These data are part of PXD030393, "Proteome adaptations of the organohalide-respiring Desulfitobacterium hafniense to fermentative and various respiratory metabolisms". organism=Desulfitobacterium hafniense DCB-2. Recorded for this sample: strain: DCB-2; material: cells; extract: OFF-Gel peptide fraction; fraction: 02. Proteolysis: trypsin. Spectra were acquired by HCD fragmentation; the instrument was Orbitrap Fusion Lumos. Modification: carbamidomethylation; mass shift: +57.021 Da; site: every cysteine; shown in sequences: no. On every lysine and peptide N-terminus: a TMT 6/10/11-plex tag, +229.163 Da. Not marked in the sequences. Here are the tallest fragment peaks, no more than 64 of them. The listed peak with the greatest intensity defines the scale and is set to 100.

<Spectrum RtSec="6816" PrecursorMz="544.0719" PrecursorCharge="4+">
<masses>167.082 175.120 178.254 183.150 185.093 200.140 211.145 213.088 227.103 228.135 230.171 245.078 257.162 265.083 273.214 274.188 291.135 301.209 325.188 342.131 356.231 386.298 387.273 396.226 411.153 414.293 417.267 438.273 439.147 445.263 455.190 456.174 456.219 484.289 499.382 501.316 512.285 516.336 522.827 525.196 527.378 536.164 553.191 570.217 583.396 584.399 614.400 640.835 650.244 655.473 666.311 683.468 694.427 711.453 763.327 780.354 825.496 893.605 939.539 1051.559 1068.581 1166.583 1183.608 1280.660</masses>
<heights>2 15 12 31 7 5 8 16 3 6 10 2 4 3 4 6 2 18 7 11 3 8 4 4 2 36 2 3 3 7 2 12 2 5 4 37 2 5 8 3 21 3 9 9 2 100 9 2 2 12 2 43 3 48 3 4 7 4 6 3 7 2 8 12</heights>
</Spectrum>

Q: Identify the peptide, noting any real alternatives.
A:
  ALIGVPIPDENNPINIVR | 0.99

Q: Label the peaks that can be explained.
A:
- 584.399: b4
- 711.453: y6
- 683.468: b5
- 501.316: y4
- 414.293: b2
- 183.150: internal PI-CO
- 527.378: b3
- 301.209: b1
- 213.088: internal PD
- 175.120: y1
- 655.473: a5
- 456.174: internal PDEN
- 1280.660: y11
- 342.131: internal PDE
- 230.171: cleaved tag
- 614.400: y5
- 570.217: internal PDENN
- 1183.608: y10
- 211.145: internal PI
- 386.298: a2
- 1068.581: y9
- 325.188: internal NPI
- 825.496: y7
- 185.093: internal PD-CO
- 274.188: y2
- 939.539: y8
- 228.135: internal IN
- 200.140: internal IN-CO
- 484.289: y4-NH3
- 257.162: y2-NH3
- 387.273: y3
- 273.214: a1
- 893.605: b7
- 499.382: a3
- 356.231: y6^2
- 694.427: y6-NH3
- 1051.559: y9-NH3
- 438.273: internal PINI
- 1166.583: y10-NH3
- 640.835: y11^2
- 245.078: internal DE
- 455.190: internal ENNP
- 666.311: internal PIPDEN

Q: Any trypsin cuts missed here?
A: Zero.

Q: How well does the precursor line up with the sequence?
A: The calculated m/z comes out at 544.0690, for an error of +5.3 ppm.

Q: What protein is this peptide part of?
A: Hydrogen:quinone oxidoreductase (Dhaf_2742, B8FWF6), residues 472 to 489.